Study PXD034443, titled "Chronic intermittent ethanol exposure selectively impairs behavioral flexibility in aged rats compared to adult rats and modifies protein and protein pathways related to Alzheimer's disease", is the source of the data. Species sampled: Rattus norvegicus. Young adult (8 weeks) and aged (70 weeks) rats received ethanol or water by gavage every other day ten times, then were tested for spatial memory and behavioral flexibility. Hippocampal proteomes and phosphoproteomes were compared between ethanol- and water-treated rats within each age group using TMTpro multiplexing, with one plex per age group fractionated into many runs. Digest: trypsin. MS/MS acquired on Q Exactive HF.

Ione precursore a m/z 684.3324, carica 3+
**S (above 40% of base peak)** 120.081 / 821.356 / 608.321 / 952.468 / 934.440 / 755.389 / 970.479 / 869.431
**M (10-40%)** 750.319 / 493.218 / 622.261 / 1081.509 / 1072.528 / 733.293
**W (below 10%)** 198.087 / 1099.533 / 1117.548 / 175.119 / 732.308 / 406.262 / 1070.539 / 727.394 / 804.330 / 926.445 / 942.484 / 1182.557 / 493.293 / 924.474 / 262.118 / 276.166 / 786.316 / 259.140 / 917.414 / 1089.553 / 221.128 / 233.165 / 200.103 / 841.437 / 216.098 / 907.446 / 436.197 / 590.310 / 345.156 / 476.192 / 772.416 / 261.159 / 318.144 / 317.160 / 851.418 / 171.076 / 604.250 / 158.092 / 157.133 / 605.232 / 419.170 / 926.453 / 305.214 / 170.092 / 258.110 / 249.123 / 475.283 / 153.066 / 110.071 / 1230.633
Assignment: (tmtpro)-TSDFNTFLAQEGC(cam)TR
Conf.: confident
Modifications: a TMTpro tag on the N-terminus and carbamidomethylation on C13
Elemental formula: C81[13C]7H136N22[15N]2O30S
Calculated mass: 2049.9750 Da
Share of listed intensity explained: 93%
Bond coverage: 14 of 14
Taxon: Rattus norvegicus
Measured neutral mass: 2049.975 Da
Identified fragments: 175.119 y1; 276.166 y2; 436.197 y3; 493.218 y4; 622.261 y5; 750.319 y6; 821.356 y7; 934.440 y8; 1081.509 y9; 1182.557 y10; 406.262 b1; 493.293 b2; 608.321 b3; 755.389 b4; 869.431 b5; 970.479 b6; 1117.548 b7; 1230.633 b8; 158.092 y1-NH3; 259.140 y2-NH3; 419.170 y3-NH3; 476.192 y4-NH3; 604.250 y5-H2O; 605.232 y5-NH3; 732.308 y6-H2O; 733.293 y6-NH3; 804.330 y7-NH3; 917.414 y8-NH3; 475.283 b2-H2O; 590.310 b3-H2O; 851.418 b5-H2O; 952.468 b6-H2O; 1099.533 b7-H2O; 727.394 a4; 841.437 a5; 942.484 a6; 1089.553 a7; 198.087 internal NT-H2O; 200.103 internal AQ; 216.098 internal NT; 221.128 internal TF-CO; 233.165 internal FL-CO; 249.123 internal TF; 258.110 internal QE; 261.159 internal FL; 262.118 internal FN; 120.081 immonium F; 305.214 tag ion